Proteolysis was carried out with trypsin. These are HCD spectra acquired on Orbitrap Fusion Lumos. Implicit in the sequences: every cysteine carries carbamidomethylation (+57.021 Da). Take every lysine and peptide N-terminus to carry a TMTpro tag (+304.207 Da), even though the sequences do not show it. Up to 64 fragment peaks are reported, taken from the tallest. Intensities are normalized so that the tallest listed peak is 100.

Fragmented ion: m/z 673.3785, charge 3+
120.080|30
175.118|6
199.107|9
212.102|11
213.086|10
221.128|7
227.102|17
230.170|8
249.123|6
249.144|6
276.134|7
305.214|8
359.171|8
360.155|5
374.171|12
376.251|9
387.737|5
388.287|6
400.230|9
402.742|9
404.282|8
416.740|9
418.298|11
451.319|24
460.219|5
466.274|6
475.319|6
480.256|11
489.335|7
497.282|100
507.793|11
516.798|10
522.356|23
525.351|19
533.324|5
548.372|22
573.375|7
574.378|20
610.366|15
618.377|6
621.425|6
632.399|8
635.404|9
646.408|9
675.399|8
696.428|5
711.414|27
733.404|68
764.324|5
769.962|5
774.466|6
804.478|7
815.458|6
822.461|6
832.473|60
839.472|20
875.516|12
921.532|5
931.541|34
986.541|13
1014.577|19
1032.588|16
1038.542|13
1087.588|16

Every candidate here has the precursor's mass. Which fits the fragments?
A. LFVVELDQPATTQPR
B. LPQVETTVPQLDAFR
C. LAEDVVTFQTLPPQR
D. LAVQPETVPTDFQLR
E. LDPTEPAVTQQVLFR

C fits best. How many b and y ions does each candidate match? 3 for A, 2 for B, 16 for C, 3 for D and 3 for E.

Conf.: confident
Peak labels:
497.28: y4
733.40: b4
832.47: b5
931.54: b6
120.08: imm. F
711.41: y6
839.47: y7
1014.58: b7-H2O
1032.59: b7
1087.59: y9
610.37: y5
986.54: y8
480.26: y4-NH3
418.30: b1
400.23: y3
305.21: whole tag
489.34: b2
276.13: internal FQ
221.13: internal TF-CO
804.48: a5
175.12: y1
618.38: b3
249.12: internal TF
249.14: y4^2